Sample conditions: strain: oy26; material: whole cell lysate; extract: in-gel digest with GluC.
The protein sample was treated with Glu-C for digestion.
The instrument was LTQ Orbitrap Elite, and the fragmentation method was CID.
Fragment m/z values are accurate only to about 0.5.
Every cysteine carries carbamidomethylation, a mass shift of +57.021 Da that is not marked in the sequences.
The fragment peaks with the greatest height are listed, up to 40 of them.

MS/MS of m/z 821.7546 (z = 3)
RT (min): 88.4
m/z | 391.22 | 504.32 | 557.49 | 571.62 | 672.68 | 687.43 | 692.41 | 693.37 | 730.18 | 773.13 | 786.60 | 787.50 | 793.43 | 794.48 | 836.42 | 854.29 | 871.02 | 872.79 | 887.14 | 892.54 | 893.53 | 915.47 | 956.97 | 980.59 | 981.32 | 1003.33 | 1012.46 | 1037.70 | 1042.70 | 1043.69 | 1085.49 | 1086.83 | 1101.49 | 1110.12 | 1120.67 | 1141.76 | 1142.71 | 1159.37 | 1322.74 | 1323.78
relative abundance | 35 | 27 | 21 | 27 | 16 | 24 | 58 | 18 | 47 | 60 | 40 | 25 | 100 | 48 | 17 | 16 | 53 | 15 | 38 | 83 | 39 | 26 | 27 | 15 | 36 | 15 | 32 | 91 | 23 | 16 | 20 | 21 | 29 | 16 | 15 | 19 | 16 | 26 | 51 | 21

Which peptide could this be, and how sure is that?
AKKIMDQGGLVSDDIVTGMIKDE
Estimated confidence: 99%

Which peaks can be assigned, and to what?
391.22 (y3); 504.32 (y4); 571.62 (b11^2+); 672.68 (b13^2+); 687.43 (b6); 692.41 (y6); 693.37 (y6 M+1); 730.18 (b14^2+); 773.13 (b22^3+); 786.60 (b15^2+); 793.43 (y7); 794.48 (y7 M+1); 836.42 (b16^2+); 892.54 (y8); 893.53 (y8 M+1); 915.47 (b18^2+); 980.59 (b19^2+); 1012.46 (y19^2+); 1042.70 (b10); 1043.69 (b10 M+1); 1101.49 (b21^2+); 1120.67 (y10); 1141.76 (b11); 1142.71 (b11 M+1); 1322.74 (y12); 1323.78 (y12 M+1)

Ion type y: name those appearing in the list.
y3, y4, y6, y7, y8, y10, y12 and y19.

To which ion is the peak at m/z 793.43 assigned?
The peak at m/z 793.43 is y7: the last 7 residues (TGMIKDE), charge 1+.

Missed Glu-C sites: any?
No missed sites.